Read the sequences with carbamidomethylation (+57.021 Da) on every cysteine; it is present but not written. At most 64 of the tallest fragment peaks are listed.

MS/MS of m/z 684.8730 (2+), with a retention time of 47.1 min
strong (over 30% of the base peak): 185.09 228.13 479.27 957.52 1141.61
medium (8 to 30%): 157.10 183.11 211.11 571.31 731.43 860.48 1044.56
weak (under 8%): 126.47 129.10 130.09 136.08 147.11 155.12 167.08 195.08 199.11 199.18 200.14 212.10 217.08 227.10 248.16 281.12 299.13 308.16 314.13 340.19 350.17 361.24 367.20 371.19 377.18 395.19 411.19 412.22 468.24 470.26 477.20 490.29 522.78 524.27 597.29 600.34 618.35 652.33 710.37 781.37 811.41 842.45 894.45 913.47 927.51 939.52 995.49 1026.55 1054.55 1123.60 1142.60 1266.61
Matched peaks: y1-H2O (129.10), y1-NH3 (130.09), y1 (147.11), internal PS-CO (157.10), internal PS-H2O (167.08), internal PS (185.09), internal PE-CO (199.11), a2 (200.14), b2-NH3 (211.11), internal NP (212.10), internal PE (227.10), b2 (228.13), y2 (248.16), internal NPS-H2O (281.12), internal NPS (299.13), b3-NH3 (308.16), internal SPE (314.13), internal PEL (340.19), y3 (361.24), internal ELQ (371.19), b4-NH3 (395.19), internal PSPE (411.19), b4 (412.22), internal PELQ (468.24), y8-H2O²⁺ (470.26), y8²⁺ (479.27), y4 (490.29), y9²⁺ (522.78), internal PSPEL (524.27), y10²⁺ (571.31), internal PELQE (597.29), y5-H2O (600.34), y5 (618.35), internal PSPELQ (652.33), internal PELQEL (710.37), y6 (731.43), y7 (860.48), y8-H2O (939.52), y8 (957.52), y9-H2O (1026.55), y9 (1044.56), y10-H2O (1123.60), y10 (1141.61)
First choice: LNPSPELQELTK (prob. 99%)
Modified residues: none | Molecular formula: C60H101N15O21 | Error: +1.3 ppm | Matched intensity: 89% | Bonds covered: 10 of 11 | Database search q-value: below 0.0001

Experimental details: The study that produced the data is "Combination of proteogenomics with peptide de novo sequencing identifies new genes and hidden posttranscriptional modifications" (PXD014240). The analysed material came from Sordaria macrospora. The sample: strain: R19027 (wild type); genotype: wild type; genome: PRJNA391581; material: mycelium; time: 7 days; medium: BMM liquid medium; method: trypsin digestion, pH 8. The proteins had been digested by trypsin.